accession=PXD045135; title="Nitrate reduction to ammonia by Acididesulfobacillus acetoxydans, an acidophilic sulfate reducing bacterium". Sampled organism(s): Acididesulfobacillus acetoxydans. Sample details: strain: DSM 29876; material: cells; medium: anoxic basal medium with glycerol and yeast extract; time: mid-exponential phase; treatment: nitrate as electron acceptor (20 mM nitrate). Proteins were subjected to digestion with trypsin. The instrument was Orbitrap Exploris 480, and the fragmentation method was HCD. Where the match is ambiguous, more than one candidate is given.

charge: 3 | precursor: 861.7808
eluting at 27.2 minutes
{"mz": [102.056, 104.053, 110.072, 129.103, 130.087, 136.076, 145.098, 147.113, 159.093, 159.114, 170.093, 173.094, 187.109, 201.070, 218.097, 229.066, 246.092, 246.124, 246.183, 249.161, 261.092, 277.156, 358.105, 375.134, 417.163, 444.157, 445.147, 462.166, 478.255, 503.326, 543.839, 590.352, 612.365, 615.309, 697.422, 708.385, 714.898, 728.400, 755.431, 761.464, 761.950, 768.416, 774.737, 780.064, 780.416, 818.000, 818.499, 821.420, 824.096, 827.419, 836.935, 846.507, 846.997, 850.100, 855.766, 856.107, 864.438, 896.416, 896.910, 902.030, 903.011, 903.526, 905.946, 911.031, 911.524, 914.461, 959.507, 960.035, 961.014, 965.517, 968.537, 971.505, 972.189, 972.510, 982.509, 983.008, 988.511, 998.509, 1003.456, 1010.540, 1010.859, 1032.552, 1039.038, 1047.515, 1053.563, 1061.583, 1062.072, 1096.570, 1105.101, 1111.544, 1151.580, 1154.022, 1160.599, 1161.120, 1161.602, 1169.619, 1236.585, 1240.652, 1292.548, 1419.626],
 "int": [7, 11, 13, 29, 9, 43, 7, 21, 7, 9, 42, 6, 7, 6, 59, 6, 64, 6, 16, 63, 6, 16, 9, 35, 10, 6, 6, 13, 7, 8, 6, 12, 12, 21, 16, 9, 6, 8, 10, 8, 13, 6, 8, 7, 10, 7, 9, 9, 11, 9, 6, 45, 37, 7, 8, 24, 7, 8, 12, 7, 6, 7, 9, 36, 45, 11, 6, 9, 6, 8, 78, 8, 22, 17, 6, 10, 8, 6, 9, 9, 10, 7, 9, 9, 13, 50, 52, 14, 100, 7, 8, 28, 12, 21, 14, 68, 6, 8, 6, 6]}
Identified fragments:
- y1+ +K, 147.113
- y2+ +V, 246.183
- y5+ +GTV, 503.326
- y6+ +S, 590.352
- y11++, 543.839
- y12++ +H, 612.365
- y14++ +GI, 697.422
- y15++ +Q, 761.464
- y16++ +L, 818.000
- y17++ +G, 846.507
- y18++ +E, 911.031
- y19++ +D, 968.537
- y20++ +W, 1061.583
- y21++ +S, 1105.101
- y22++ +E, 1169.619
- b2+ +NM, 246.092
- b3+ +E, 375.134
- b4+ +S, 462.166
- y1-H2O+, 129.103
- y1-NH3+, 130.087
- y18-H2O++, 902.030
- y19-NH3++, 960.035
- y21-NH3++, 1096.570
- y22-H2O++, 1160.599
- y22-NH3++, 1161.120
- b2-NH3+, 229.066
- b3-NH3+, 358.105
- b4-H2O+, 444.157
- b4-NH3+, 445.147
- b21-NH3++, 1111.544
- a2+, 218.097
- p-H2O+++, 855.766
- p-NH3+++, 856.107
- int(VS-CO), 159.114
- int(VS), 187.109
- int(ME), 261.092
- imm. E, 102.056
- imm. M, 104.053
- imm. H, 110.072
- imm. W, 159.093
- y16++ M+1, 818.499
ID: NMESWDEGLQGIHRGALVSGTVVK
Posterior probability: 99%
Next best: -
Modifications: none; Molecular formula: C111H179N33O36S; Theoretical neutral mass: 2582.2911 Da; Precursor error: +11.4 ppm; Intensity explained: 53%; Backbone bonds with an ion: 15 of 23; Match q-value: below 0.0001; Source protein: 4-hydroxy-3-methylbut-2-enyl diphosphate reductase (ispH, A0A8S0WGN4); Order not fixed by the main ion series: N1-M2, G11-I12, R14-V18, G20-V22